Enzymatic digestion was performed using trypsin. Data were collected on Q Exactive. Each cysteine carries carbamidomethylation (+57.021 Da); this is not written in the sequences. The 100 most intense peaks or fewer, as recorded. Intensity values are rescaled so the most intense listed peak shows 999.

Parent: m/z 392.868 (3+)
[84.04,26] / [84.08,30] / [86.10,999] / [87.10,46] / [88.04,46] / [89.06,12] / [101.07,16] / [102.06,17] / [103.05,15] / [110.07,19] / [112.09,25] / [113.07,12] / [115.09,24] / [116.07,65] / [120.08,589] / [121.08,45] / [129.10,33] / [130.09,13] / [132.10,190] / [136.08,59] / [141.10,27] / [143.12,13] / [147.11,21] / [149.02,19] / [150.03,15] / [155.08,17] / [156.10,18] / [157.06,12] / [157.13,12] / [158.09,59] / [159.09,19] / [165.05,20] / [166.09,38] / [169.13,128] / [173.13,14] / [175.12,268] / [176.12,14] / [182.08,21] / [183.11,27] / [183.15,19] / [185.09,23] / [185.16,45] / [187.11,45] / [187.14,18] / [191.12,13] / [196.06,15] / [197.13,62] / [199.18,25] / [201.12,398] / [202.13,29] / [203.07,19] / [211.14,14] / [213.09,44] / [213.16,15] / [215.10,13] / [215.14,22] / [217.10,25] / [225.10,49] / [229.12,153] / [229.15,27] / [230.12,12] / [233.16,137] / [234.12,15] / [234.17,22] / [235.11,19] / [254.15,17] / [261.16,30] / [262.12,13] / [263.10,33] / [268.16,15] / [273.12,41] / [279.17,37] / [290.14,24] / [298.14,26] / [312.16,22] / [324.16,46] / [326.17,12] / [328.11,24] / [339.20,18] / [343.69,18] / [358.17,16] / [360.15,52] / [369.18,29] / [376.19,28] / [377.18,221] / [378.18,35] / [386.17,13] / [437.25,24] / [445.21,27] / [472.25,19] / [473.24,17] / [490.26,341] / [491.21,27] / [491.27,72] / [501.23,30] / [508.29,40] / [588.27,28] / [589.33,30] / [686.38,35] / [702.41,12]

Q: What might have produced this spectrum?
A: DLFDPVISDR
Reliability: 0.99

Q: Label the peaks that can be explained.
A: y1 at 175.12, y2 at 290.14, y3 at 377.18, y4 at 490.26, y5 at 589.33, y6 at 686.38, y6++ at 343.69, b2 at 229.12, b3 at 376.19, b4 at 491.21, b5 at 588.27, y1-NH3 at 158.09, y2-NH3 at 273.12, y3-NH3 at 360.15, y4-H2O at 472.25, y4-NH3 at 473.24, b3-H2O at 358.17, a1 at 88.04, a2 at 201.12, int. PV-CO at 169.13, int. DP-CO at 185.09, int. VI-CO at 185.16, int. PV at 197.13, int. SD at 203.07, int. DP at 213.09, int. VI at 213.16, int. LF-CO at 233.16, int. FD-CO at 235.11, int. LF at 261.16, int. FD at 263.10, int. DPV at 312.16, imm(L/I) at 86.10, imm(R-NH3) at 112.09, imm(F) at 120.08, imm(L/I) M+1 at 87.10, imm(F) M+1 at 121.08, y1 M+1 at 176.12, a2 M+1 at 202.13, int. LF-CO M+1 at 234.17, y3 M+1 at 378.18